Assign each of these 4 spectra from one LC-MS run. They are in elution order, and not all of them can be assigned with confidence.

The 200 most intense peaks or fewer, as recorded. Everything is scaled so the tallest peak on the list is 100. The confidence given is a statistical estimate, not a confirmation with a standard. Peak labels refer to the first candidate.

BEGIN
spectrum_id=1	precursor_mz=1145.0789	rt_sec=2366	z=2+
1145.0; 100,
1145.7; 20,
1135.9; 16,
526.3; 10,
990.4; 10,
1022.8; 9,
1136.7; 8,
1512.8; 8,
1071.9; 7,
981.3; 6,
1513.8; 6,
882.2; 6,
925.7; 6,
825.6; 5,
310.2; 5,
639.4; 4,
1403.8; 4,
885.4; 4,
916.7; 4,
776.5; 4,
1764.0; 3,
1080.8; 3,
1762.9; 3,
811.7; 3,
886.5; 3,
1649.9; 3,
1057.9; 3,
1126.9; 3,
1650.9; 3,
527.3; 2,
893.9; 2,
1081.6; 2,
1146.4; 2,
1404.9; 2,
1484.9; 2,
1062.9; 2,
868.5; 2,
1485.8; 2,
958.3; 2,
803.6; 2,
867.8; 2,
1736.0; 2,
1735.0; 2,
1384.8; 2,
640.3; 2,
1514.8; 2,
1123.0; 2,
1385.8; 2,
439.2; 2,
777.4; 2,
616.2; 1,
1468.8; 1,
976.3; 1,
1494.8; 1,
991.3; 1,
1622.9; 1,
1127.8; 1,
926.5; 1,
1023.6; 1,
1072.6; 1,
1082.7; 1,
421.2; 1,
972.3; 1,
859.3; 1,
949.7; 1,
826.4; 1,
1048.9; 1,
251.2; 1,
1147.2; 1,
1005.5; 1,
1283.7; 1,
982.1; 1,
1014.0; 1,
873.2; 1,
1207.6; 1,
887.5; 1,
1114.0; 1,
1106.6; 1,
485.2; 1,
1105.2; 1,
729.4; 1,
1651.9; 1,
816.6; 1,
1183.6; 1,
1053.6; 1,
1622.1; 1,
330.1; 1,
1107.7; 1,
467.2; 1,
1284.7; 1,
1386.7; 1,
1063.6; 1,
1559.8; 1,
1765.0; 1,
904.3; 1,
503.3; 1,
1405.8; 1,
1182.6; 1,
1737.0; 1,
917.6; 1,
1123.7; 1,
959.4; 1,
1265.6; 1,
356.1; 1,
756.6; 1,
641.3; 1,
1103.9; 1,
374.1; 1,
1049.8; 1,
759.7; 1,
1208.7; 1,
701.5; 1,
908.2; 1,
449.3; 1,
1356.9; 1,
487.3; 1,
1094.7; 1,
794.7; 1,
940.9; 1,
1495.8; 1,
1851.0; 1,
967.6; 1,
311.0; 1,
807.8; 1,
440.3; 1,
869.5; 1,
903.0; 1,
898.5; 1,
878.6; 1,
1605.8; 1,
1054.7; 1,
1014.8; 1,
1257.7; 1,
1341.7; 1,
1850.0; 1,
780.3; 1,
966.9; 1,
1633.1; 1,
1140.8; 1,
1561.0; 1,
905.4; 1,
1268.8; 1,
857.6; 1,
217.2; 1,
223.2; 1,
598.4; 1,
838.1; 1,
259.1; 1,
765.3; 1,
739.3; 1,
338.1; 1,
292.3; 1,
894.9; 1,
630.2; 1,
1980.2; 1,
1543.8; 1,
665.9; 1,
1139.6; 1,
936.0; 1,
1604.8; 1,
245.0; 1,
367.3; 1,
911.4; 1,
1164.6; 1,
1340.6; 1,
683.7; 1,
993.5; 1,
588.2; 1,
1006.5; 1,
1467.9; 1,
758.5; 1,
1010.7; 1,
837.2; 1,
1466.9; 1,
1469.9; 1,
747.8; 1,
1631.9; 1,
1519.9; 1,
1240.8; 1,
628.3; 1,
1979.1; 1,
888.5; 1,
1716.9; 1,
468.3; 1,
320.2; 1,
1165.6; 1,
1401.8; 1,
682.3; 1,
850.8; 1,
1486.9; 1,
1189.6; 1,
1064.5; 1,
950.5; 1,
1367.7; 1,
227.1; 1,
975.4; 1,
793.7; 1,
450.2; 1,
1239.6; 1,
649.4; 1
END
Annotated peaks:
310.2: y2 +YK
439.2: y3 +E
526.3: y4 +S
639.4: y5 +L
776.5: y6 +H
1005.5: y8 +TQ
1106.6: y9 +T
1207.6: y10 +T
1403.8: y12 +PV
1559.8: y13 +R
893.9: y15++ +LL
958.3: y16++ +E
1022.8: y17++ +E
245.0: b2 +ED
374.1: b3 +E
503.3: b4 +E
616.2: b5 +L
729.4: b6 +L
885.4: b7 +R
1081.6: b9 +PV
1182.6: b10 +T
1283.7: b11 +T
1384.8: b12 +T
1512.8: b13 +Q
1649.9: b14 +H
825.6: b14++
1762.9: b15 +L
882.2: b15++
1850.0: b16 +S
925.7: b16++
1979.1: b17 +E
990.4: b17++
421.2: y3-H2O
1189.6: y10-H2O
227.1: b2-H2O
356.1: b3-H2O
485.2: b4-H2O
868.5: b7-NH3
1063.6: b9-H2O
1164.6: b10-H2O
1265.6: b11-H2O
1367.7: b12-NH3
1494.8: b13-H2O
1631.9: b14-H2O
217.2: a2
1053.6: a9
1735.0: a15
1135.9: p-H2O++
440.3: y3 13C
527.3: y4 13C
640.3: y5 13C
777.4: y6 13C
869.5: b7-NH3 13C
1006.5: y8 13C
1064.5: b9-H2O 13C
1082.7: b9 13C
1107.7: y9 13C
1208.7: y10 13C
1284.7: b11 13C
1404.9: y12 13C
1513.8: b13 13C
1561.0: y13 13C
1650.9: b14 13C
1764.0: b15 13C
1851.0: b16 13C
1980.2: b17 13C
Likeliest peptide: EDEELLRPVTTTQHLSEYK picked at isotope +1 (99%)
Elemental formula: C99H158N26O36; Theoretical neutral mass: 2287.1332 Da; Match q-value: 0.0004; Organism: Homo sapiens; Precursor neutral mass: 2288.143 Da (M+1 peak)

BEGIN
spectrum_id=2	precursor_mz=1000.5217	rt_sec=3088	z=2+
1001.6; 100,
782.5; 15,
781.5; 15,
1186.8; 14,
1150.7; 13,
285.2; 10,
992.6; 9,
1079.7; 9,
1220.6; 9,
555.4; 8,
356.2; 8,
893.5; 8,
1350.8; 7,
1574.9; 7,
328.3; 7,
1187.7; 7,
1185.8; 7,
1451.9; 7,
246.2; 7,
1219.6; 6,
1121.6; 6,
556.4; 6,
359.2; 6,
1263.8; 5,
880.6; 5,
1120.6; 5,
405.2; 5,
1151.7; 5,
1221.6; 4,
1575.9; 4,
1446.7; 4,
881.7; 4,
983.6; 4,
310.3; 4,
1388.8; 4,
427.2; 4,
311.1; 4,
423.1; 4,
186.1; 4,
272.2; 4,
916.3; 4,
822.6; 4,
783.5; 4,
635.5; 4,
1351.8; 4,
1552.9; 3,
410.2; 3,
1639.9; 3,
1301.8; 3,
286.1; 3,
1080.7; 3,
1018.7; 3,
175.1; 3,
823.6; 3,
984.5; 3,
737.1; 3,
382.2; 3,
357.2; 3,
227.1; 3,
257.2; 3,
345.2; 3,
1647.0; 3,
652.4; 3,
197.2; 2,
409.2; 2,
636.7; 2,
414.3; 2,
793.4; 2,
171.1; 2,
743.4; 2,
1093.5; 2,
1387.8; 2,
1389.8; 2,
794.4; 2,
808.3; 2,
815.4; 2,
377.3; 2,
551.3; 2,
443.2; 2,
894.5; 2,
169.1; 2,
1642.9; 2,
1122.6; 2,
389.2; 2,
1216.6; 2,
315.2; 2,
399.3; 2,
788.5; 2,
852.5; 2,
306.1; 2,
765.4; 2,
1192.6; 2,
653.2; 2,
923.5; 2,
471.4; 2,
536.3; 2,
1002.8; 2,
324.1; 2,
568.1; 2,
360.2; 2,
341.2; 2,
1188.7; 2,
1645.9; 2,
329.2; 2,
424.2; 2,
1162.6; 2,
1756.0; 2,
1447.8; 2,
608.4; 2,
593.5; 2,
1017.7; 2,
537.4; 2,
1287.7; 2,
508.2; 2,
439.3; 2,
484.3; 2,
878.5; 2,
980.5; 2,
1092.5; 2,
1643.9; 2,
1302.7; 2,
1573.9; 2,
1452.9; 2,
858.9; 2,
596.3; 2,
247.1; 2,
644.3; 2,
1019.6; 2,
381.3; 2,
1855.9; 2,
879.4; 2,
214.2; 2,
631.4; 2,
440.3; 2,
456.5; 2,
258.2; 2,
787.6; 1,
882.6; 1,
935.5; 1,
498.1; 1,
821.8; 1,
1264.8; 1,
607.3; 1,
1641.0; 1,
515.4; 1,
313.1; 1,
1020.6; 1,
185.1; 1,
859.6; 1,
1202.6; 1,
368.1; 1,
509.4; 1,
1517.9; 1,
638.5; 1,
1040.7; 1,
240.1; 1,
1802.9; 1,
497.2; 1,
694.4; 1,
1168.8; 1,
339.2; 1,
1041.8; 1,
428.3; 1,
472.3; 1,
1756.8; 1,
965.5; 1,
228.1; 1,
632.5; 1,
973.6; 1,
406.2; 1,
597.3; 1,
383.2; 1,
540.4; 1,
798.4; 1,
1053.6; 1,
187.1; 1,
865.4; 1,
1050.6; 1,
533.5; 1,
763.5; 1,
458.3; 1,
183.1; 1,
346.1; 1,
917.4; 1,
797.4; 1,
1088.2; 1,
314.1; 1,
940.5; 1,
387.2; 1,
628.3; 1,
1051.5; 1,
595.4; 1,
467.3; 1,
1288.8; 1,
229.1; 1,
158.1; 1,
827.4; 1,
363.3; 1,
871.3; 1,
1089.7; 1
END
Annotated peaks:
246.2: y2 +VK
359.2: y3 +L
458.3: y4 +V
555.4: y5 +P
781.5: y7 +PE
880.6: y8 +V
1017.7: y9 +H
1185.8: y11 +PA
593.5: y11++
1387.8: y13 +SD
1573.9: y15 +GE
787.6: y15++
171.1: b2 +AV
285.2: b3 +N
356.2: b4 +A
427.2: b5 +A
484.3: b6 +G
815.4: b9 +ESD
1120.6: b12 +PAH
1219.6: b13 +V
341.2: y3-H2O
339.2: b4-NH3
409.2: b5-H2O
410.2: b5-NH3
467.3: b6-NH3
595.4: b7-H2O
596.3: b7-NH3
797.4: b9-H2O
798.4: b9-NH3
965.5: b11-H2O
1202.6: b13-NH3
257.2: a3
328.3: a4
399.3: a5
357.2: b4 13C
360.2: y3 13C
428.3: b5 13C
Likeliest peptide: AVNAAGESDPAHVPEPVLVK (99%)
Elemental formula: C88H142N24O29; Theoretical neutral mass: 1999.0375 Da; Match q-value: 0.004; Organism: Homo sapiens; Precursor neutral mass: 1999.029 Da

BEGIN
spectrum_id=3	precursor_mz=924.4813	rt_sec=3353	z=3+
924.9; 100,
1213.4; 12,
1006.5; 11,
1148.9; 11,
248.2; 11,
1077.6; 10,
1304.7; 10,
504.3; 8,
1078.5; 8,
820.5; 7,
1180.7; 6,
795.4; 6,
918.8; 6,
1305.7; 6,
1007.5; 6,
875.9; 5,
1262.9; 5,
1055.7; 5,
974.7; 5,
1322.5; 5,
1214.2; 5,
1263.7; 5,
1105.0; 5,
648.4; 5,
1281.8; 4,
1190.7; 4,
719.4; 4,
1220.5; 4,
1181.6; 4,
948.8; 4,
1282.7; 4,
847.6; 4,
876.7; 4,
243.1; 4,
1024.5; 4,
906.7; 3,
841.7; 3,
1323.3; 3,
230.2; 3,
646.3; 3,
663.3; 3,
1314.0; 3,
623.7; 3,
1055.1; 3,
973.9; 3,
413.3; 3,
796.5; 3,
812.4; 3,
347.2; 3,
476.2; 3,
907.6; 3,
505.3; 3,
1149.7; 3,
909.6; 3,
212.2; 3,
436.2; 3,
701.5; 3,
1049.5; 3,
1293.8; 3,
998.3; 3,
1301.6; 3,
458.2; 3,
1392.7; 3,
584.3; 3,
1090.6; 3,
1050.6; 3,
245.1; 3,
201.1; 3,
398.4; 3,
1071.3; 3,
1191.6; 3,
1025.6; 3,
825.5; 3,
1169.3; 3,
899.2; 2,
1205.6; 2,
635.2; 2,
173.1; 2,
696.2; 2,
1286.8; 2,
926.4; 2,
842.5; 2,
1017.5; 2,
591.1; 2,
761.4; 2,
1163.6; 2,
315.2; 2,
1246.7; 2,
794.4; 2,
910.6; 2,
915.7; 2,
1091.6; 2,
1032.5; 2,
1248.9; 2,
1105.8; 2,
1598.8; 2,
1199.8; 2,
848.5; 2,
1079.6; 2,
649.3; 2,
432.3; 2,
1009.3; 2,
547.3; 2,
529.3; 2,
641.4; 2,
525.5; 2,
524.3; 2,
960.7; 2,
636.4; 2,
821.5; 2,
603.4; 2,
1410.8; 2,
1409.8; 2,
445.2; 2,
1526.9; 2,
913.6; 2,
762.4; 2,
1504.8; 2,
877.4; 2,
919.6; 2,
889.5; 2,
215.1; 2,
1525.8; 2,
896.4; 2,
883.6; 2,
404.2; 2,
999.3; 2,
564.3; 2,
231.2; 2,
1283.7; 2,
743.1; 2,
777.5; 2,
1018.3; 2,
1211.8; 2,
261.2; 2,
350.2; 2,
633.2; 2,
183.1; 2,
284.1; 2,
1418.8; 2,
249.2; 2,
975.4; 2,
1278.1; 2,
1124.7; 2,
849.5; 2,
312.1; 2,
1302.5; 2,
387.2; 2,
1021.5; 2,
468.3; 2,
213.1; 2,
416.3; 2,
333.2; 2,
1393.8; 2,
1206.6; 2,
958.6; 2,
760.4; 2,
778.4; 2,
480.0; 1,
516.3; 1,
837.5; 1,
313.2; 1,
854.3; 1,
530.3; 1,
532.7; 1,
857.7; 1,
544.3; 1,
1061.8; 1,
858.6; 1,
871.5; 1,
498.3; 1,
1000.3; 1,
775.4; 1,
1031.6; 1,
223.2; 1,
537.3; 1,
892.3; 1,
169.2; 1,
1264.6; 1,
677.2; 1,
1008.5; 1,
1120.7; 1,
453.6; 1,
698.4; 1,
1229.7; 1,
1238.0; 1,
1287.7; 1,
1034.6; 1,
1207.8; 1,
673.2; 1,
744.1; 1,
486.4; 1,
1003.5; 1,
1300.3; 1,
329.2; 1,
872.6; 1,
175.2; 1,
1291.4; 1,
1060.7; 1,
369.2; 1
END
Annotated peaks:
248.2: y2 +TK
347.2: y3 +V
476.2: y4 +E
825.5: y7 +SFD
1021.5: y9 +PV
1525.8: y15
841.7: y16++ +R
899.2: y17++ +D
948.8: y18++ +V
998.3: y19++ +V
1055.1: y20++ +N
1105.0: y21++ +V
1220.5: y23++ +CQ
1293.8: y24++ +F
1322.5: y25++ +G
333.2: b3 +KGF
436.2: b4 +C
564.3: b5 +Q
663.3: b6 +V
777.5: b7 +N
1090.6: b10 +VVD
1246.7: b11 +R
847.6: b16++
1017.5: b20++
1148.9: b22++ +FD
1213.4: b23++ +E
1262.9: b24++ +V
918.8: p-H2O+++
1091.6: b10 13C
1526.9: y15 13C
Likeliest peptide: KGFCQVNVVDRPGPPVGPVSFDEVTK (99%)
Elemental formula: C124H195N33O37S; Theoretical neutral mass: 2770.4112 Da; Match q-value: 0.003; Organism: Homo sapiens; Precursor neutral mass: 2770.422 Da

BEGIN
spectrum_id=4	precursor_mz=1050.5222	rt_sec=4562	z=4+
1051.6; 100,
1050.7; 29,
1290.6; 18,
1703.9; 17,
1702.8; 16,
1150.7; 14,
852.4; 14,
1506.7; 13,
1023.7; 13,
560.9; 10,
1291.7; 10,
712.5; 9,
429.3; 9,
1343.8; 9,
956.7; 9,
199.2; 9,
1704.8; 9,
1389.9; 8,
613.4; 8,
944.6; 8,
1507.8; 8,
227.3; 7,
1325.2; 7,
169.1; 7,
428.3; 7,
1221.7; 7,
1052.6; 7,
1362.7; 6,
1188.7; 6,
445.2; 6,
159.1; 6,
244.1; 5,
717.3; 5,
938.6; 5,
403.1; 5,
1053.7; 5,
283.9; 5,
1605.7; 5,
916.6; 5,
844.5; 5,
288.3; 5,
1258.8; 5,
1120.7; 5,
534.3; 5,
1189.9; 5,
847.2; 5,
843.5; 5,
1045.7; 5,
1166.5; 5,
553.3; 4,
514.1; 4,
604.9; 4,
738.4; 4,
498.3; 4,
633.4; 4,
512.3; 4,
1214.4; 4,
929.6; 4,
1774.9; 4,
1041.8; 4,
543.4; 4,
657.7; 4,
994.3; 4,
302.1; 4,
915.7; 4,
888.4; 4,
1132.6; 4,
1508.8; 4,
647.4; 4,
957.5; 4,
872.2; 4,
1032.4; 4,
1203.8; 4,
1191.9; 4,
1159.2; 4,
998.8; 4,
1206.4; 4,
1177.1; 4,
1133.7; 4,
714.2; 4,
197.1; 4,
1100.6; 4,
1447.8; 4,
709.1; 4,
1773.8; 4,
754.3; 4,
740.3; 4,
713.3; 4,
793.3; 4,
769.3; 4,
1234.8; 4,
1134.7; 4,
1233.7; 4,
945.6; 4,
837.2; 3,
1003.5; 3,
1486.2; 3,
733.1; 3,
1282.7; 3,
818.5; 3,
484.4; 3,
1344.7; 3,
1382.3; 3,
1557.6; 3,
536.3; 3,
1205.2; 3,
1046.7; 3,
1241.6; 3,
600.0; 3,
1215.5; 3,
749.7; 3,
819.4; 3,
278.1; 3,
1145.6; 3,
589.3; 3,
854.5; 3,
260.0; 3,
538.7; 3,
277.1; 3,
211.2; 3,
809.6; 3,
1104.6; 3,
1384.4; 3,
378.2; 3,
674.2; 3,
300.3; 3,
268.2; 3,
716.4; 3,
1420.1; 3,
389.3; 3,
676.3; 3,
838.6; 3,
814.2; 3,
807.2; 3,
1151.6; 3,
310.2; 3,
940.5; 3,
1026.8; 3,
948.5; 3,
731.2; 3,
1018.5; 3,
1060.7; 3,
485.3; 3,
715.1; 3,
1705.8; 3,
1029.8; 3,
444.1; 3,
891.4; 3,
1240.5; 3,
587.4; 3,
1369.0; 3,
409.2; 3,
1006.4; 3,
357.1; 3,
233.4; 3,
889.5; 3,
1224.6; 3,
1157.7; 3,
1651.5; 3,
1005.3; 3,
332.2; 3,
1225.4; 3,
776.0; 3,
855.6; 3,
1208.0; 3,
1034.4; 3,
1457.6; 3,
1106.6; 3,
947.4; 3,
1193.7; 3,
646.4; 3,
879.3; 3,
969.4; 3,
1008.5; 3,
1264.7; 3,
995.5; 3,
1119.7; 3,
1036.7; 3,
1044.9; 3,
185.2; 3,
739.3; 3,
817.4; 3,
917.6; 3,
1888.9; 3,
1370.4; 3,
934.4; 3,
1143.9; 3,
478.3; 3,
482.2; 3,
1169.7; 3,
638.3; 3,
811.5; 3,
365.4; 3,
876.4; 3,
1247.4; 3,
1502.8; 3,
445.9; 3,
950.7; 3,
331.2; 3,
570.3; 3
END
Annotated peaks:
512.3: y4
716.4: y6 +GF
817.4: y7 +T
916.6: y8 +V
1045.7: y9 +E
1132.6: y10 +S
1343.8: y13 +D(-h2o)GG
1506.7: y14 +Y
1605.7: y15 +V
1702.8: y16 +P
1773.8: y17 +A
1888.9: y18 +D
1188.7: y22++
1282.7: y24++ +GM
1362.7: y39+++
211.2: b2 +IP
268.2: b3 +G
365.4: b4 +P
647.4: b7 +PGK
843.5: b9 +PV
1119.7: b11 +IY
1233.7: b12 +N
717.3: b14++ +VT
847.2: b17++ +SDG
938.6: b10-H2O
956.7: b10 or y27+++
159.1: imm(W)
917.6: y8 13C
1046.7: y9 13C
1344.7: y13 13C
1507.8: y14 13C
1703.9: y16 13C
1774.9: y17 13C
Likeliest peptide: IPGPPGKPVIYNVTSDGMSLTWDAPVYD(-h2o)GGSEVTGFHVEK (75%) / IPGPPGKPVIYNVTSDGMSLTWDAPVYDGGS(-h2o)EVTGFHVEK (5%) / other (20%)
The doubt is over which residue is modified.
Precursor neutral mass: 4198.060 Da

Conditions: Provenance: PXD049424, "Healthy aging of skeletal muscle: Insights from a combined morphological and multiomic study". organism=Homo sapiens. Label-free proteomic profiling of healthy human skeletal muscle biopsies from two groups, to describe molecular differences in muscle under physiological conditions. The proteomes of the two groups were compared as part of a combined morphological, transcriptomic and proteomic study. Sample details: material: skeletal muscle biopsy; clinical group: healthy (no neuromuscular disorder); extract: whole tissue protein lysate, tryptic digest. The peptides come from proteins digested with trypsin. Instrument: Orbitrap Fusion Lumos (fragmentation by HCD). Fragment masses are of low resolution, good to about 0.5 m/z.